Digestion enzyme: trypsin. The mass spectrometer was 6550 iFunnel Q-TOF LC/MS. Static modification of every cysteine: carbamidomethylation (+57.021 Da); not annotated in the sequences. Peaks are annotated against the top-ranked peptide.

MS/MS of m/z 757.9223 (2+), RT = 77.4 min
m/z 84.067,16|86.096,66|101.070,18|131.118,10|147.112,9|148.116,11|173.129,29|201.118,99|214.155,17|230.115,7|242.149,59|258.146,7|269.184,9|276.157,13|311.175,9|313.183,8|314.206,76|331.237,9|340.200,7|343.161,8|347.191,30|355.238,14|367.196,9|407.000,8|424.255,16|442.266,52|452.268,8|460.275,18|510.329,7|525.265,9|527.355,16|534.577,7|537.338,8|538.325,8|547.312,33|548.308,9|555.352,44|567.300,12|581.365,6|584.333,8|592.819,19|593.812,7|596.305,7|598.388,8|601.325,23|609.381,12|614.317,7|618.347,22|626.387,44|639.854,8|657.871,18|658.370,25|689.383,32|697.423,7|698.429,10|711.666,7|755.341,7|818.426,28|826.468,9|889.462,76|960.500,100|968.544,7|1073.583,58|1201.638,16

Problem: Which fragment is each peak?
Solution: y(1) +K (147.112) | y(2) +E (276.157) | y(3) +A (347.191) | y(4) +L (460.275) | y(5) +S (547.312) | y(6) +A (618.347) | y(7) +A (689.383) | y(8) +E (818.426) | y(9) +A (889.462) | y(10) +A (960.500) | y(11) +L (1073.583) | y(12) +Q (1201.638) | y(12)(2+) (601.325) | y(13)(2+) +L (657.871) | b(3) +SLL (314.206) | b(4) +Q (442.266) | b(5) +L (555.352) | b(6) +A (626.387) | b(7) +A (697.423) | b(8) +E (826.468) | b(10) +AA (968.544) | y(2)-H2O (258.146) | y(12)-NH3(2+) (592.819) | b(4)-H2O (424.255) | b(5)-H2O (537.338) | b(5)-NH3 (538.325) | a(2) (173.129) | a(5) (527.355) | a(6) (598.388) | int. LQ-CO (214.155) | int. AAS (230.115) | int. LQ (242.149) | int. AAEA (343.161) | imm(L/I) (86.096) | imm(Q) (101.070) | y(13)(2+) 13C (658.370)

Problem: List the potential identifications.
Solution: SLLQLAAEAASLAEK - 99%

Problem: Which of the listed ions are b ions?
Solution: b3, b4, b5, b6, b7, b8 and b10.

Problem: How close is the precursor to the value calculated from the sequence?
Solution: The calculated m/z comes out at 757.9249, for an error of -3.4 ppm.